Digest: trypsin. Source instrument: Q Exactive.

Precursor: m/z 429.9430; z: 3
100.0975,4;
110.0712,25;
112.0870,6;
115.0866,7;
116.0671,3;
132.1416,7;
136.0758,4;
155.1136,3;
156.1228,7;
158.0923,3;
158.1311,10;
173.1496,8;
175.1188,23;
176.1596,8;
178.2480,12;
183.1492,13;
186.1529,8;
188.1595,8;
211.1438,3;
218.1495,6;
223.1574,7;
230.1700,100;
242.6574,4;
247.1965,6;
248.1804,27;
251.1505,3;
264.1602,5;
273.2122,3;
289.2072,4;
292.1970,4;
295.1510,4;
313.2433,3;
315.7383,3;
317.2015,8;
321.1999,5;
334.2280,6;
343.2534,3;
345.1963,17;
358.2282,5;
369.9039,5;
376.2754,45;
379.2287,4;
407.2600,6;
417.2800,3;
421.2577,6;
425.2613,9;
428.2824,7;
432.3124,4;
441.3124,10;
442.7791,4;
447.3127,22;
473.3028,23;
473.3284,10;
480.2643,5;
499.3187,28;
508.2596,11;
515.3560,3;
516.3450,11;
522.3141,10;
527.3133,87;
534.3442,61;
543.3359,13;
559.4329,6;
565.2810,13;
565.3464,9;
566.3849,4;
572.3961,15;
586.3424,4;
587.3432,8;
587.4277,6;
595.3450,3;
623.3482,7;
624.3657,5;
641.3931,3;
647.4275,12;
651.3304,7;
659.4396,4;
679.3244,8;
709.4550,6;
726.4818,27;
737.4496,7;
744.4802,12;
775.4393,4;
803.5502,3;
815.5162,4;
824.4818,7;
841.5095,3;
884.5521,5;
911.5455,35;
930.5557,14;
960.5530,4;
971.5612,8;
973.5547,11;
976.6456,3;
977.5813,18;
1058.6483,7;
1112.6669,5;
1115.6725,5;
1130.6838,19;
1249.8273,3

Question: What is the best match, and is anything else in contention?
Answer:
  [TMT6plex]-SRAPISAK[TMT6plex] - 0.99

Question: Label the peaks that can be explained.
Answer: 112.0870 (imm. R-NH3), 230.1700 (cleaved tag), 264.1602 (b3-NH3^2), 289.2072 (a1), 317.2015 (b1), 321.1999 (b4^2), 376.2754 (y1), 421.2577 (b6^2), 447.3127 (y2), 473.3028 (b2), 516.3450 (a3), 527.3133 (b3-NH3), 534.3442 (y3), 624.3657 (b4-NH3), 641.3931 (b4), 647.4275 (y4), 737.4496 (b5-NH3), 744.4802 (y5), 815.5162 (y6), 824.4818 (b6-NH3), 841.5095 (b6)